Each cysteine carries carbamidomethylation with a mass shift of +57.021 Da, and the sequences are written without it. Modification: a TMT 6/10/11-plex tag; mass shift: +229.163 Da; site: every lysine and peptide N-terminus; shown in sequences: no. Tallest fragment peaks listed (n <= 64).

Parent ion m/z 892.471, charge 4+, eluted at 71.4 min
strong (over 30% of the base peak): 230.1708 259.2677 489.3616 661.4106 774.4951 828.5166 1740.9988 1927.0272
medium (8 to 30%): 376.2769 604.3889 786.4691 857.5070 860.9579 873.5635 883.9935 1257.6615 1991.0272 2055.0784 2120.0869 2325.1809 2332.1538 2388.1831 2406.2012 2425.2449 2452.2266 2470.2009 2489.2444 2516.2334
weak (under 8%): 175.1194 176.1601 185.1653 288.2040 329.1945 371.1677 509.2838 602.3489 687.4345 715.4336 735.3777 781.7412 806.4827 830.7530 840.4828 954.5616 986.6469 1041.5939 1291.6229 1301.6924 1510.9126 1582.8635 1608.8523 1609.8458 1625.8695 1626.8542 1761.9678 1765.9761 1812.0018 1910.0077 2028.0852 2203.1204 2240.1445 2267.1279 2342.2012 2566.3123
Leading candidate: RSEIAAPSSEM(ox)KNDEM(ox)EGQIVIGDLK [99%]
Intensity explained: 48%
Protein match: Alkaline phosphatase synthesis transcriptional regulatory protein PhoP (phoP, P13792)
Species: Bacillus subtilis
Peaks accounted for: 230.1708 (intact tag) | 376.2769 (y1) | 489.3616 (y2) | 602.3489 (b3) | 604.3889 (y3) | 661.4106 (y4) | 687.4345 (a4) | 715.4336 (b4) | 774.4951 (y5) | 786.4691 (b5) | 840.4828 (b6-NH3) | 857.5070 (b6) | 873.5635 (y6) | 954.5616 (b7) | 986.6469 (y7) | 1041.5939 (b8) | 1257.6615 (b10) | 1761.9678 (b12) | 1812.0018 (b13-CH4SO) | 1927.0272 (b14-CH4SO) | 1991.0272 (b14) | 2120.0869 (b15) | 2203.1204 (b16-CH4SO) | 2267.1279 (b16) | 2332.1538 (b17-CH4SO)

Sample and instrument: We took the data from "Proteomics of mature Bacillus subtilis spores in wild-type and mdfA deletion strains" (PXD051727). In terms of species, the sample is from Bacillus subtilis PY79. Protein cleavage by trypsin. Analysis was carried out on Orbitrap Fusion.